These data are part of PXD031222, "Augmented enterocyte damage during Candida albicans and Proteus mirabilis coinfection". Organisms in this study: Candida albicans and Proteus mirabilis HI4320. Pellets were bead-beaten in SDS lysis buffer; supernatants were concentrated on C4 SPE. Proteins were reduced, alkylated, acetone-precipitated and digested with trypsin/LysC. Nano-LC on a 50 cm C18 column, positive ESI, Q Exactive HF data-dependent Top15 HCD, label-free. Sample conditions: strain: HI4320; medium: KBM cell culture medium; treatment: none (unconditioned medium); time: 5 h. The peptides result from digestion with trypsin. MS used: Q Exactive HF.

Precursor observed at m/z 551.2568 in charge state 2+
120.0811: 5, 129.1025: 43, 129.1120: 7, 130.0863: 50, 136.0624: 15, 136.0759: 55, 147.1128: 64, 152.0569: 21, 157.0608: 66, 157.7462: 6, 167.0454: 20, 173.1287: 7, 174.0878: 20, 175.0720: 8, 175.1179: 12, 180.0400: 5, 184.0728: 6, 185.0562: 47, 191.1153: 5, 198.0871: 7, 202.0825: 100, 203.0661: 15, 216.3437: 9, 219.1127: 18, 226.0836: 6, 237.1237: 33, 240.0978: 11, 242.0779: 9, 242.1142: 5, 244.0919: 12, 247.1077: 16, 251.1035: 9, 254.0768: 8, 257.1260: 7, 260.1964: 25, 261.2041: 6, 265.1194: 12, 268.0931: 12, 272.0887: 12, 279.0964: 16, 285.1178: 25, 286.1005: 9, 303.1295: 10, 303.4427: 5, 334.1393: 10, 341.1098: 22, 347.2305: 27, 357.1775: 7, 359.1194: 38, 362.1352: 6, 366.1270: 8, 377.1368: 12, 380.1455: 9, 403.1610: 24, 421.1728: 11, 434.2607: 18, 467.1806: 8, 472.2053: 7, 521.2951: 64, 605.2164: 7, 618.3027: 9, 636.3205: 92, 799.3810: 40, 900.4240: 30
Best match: SNTYDSSSIK
Reliability: near certain, 99%
PTMs: none | Molecular formula: C45H72N12O20 | Monoisotopic mass: 1100.4986 Da | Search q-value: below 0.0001 | Taxon: Proteus mirabilis
What each peak is: 202.0825 [b2], 636.3205 [y6], 157.0608 [internal SS-H2O], 147.1128 [y1], 521.2951 [y5], 136.0759 [imm. Y], 130.0863 [y1-NH3], 185.0562 [b2-NH3], 129.1025 [y1-H2O], 799.3810 [y7], 237.1237 [internal TY-CO], 900.4240 [y8], 347.2305 [y3], 285.1178 [b3-H2O], 260.1964 [y2], 174.0878 [a2], 434.2607 [y4], 279.0964 [internal YD], 247.1077 [internal TY-H2O], 203.0661 [internal DS], 265.1194 [internal TY], 303.1295 [b3], 618.3027 [y6-H2O], 251.1035 [internal YD-CO], 286.1005 [b3-NH3], 380.1455 [internal TYD], 366.1270 [internal YDS], 467.1806 [internal TYDS], 175.0720 [internal SS], 362.1352 [internal TYD-H2O], 184.0728 [b2-H2O]